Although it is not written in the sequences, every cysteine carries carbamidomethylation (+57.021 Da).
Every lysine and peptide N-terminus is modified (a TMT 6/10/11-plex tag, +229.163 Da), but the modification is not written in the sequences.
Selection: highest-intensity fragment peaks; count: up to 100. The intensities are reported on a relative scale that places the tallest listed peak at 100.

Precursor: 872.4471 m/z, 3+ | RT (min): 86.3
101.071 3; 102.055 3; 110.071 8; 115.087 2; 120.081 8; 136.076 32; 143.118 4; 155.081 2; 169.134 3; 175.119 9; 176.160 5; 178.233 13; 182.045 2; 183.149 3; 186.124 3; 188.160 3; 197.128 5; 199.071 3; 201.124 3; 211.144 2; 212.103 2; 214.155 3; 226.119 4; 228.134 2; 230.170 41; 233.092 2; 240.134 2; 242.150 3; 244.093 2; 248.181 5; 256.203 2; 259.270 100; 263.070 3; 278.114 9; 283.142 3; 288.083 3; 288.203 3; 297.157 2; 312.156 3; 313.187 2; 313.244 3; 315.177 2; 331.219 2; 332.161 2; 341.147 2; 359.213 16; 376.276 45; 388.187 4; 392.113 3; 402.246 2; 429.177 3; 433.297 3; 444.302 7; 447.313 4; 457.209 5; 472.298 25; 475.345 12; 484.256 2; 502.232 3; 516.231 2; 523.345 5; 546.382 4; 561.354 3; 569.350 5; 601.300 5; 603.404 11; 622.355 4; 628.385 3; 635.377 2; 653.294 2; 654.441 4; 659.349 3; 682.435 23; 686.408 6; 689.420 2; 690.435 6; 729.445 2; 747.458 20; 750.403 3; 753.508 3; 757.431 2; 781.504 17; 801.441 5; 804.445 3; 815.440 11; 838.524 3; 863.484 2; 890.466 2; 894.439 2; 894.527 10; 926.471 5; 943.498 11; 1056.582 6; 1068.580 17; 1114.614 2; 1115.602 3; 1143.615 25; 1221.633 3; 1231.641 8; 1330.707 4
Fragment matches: 376.276 -> y1 +K; 475.345 -> y2 +V; 546.382 -> y3 +A; 603.404 -> y4 +G; 690.435 -> y5 +S; 747.458 -> y6 +G; 894.527 -> y7 +F; 359.213 -> b1 +E; 472.298 -> b2 +I; 569.350 -> b3 +P; 682.435 -> b4 +I; 781.504 -> b5 +V; 838.524 -> b6 +G; 1068.580 -> b8 +DD; 1231.641 -> b9 +Y; 1330.707 -> b10 +V; 729.445 -> y6-18; 1221.633 -> y10-64; 331.219 -> a1; 444.302 -> a2; 654.441 -> a4; 753.508 -> a5; 228.134 -> GAV internal; 288.083 -> GDD internal; 392.113 -> DM[Oxidation]E internal; 102.055 -> imm(E); 120.081 -> imm(F); 136.076 -> imm(Y); 230.170 -> tag ion
Best match: EIPIVGDDYVDM[Oxidation]EFGSGAVK, near certain
Chemical formula: C111[13C]8H185N23[15N]2O38S
Theoretical neutral mass: 2614.3242 Da
Precursor mass error: -1.8 ppm
Share of listed intensity explained: 47%
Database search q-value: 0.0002
Organism: Bacillus subtilis
Observed mass: 2614.319 Da

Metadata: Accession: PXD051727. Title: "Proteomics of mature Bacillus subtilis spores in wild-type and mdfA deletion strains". Species sampled: Bacillus subtilis PY79. The protein sample was treated with trypsin for digestion. MS instrument: Orbitrap Fusion.